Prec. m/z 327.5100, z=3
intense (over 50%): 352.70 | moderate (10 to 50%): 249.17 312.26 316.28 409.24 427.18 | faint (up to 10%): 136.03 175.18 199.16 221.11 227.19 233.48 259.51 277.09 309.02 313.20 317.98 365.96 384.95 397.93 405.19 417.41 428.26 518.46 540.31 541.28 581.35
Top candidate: YIGETNRK
P(correct): 0.95
Other candidates: none close
Error: -0.5 ppm | Intensity explained: 48% | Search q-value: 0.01 | Source protein: Citrate synthase (citZ, A0A0H3K8Z0) | Position in protein: 358-365 | Organism: Staphylococcus aureus | Precursor neutral mass: 979.508 Da | Order taken from the database: Y1-I2, G3-E4, N6-K8
Peak identities: y3+ 417.41, y4++ 259.51, y6++ 352.70, b2+ 277.09, a2+ 249.17

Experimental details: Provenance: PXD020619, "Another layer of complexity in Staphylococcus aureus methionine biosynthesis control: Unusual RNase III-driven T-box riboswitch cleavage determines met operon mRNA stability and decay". Sampled organism(s): Staphylococcus aureus subsp. aureus str. Newman. Proteolysis was carried out with trypsin. Expect fragment mass errors of up to 0.5 m/z.